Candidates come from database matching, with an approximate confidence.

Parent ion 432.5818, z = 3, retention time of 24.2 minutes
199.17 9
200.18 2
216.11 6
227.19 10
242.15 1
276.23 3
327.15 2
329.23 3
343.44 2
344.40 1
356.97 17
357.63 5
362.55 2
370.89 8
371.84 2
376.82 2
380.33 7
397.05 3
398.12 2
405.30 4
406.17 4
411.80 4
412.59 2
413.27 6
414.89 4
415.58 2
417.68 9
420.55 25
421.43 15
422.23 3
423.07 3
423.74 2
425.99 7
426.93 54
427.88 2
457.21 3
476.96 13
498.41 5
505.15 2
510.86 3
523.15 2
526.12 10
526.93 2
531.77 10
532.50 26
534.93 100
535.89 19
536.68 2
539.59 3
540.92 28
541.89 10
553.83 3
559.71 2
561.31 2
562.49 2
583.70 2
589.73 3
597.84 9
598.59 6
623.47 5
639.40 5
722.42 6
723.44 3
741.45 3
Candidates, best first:
#1 TNQIVTILHEK [0.99]
Mods: none
Calculated monoisotopic mass: 1294.7245 Da
Mass error: -0.7 ppm
Explained intensity: 34%
Source protein: KOW domain-containing RNA-binding protein (B2M23_06465, A0A0U3E614)
Organism: Eubacterium limosum
Observed mass: 1294.724 Da
Matched peaks: b2-17 = 199.17 | b2 = 216.11 | y2 = 276.23 | y6^2 = 370.89 | y3 = 413.27 | y7^2 = 420.55 | precursor-18^3 = 426.93 | b4 = 457.21 | y8^2 = 476.96 | b9^2 = 510.86 | y4 = 526.12 | y4 iso1 = 526.93 | y9^2 = 540.92 | y10^2 = 597.84

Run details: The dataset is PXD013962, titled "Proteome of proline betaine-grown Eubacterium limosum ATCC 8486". The sample derives from Eubacterium limosum. Protein cleavage by trypsin. The experiment used Orbitrap Fusion as its mass spectrometer. Expect fragment mass errors of up to 0.5 m/z.